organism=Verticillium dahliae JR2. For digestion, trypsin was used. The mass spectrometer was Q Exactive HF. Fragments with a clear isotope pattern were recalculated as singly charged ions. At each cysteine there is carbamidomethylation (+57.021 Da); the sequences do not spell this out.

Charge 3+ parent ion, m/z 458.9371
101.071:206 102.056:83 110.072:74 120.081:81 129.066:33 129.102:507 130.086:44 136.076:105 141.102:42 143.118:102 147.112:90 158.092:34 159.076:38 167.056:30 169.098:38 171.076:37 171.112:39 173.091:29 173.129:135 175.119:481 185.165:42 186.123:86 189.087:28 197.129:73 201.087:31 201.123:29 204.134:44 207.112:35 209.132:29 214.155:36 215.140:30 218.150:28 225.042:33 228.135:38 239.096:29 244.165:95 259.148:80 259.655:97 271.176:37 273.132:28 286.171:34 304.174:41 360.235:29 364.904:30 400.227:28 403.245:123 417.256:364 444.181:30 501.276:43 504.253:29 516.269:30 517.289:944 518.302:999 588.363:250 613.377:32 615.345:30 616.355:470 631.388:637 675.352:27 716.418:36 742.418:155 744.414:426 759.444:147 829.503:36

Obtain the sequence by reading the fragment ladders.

The precursor ion (m/z 458.9371, charge 3+) has a neutral mass of 1373.789 Da.

The y series goes from the C-terminus, and its starting value is water plus a proton (19.018):
y1 175.119: +156.101 = R
y3 360.235: +185.116 = perhaps G + K (order unknown)
y4 417.256: +57.021 = G
y5 518.302: +101.046 = T
y6 631.388: +113.086 = L/I
y7 759.444: +128.056 = Q
From the end of the y ladder to the whole peptide (MH+): 615.35 = an unassigned stretch

Reading the b ions from the N-terminus, with a proton (1.007) as the start:
b2 304.174: +303.167 = perhaps F + R (order unknown)
b3 403.245: +99.071 = V
b4 517.289: +114.044 = N
b5 616.355: +99.066 = V
b6 744.414: +128.059 = Q

That gives <303.167>VNVQLTG<185.116>R; these steps do not settle the rest. L = Leu or Ile.

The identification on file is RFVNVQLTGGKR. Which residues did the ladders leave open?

303.167 Da is RF, whose residues add up to 303.170.
185.116 Da is GK, whose residues add up to 185.116.
Calculated mass 1373.789 Da; observed 1373.789 Da.

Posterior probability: 99%
Peak annotations: y5 518.302 | b4 517.289 | y6 631.388 | y1 175.119 | b5 616.355 | b6 744.414 | y4 417.256 | a5 588.363 | immonium Q 101.071 | y7-NH3 742.418 | y7 759.444 | b3 403.245 | y5 2+ 259.655 | int. GK 186.123 | immonium F 120.081 | b4 2+ 259.148 | int. LT-H2O 197.129 | y5-NH3 501.276 | b2 304.174 | int. TG 159.076 | int. VQ 228.135 | a6 716.418 | y1-NH3 158.092 | y6-H2O 613.377 | int. LT 215.140 | y4 2+ 209.132 | y3 360.235 | y4-NH3 400.227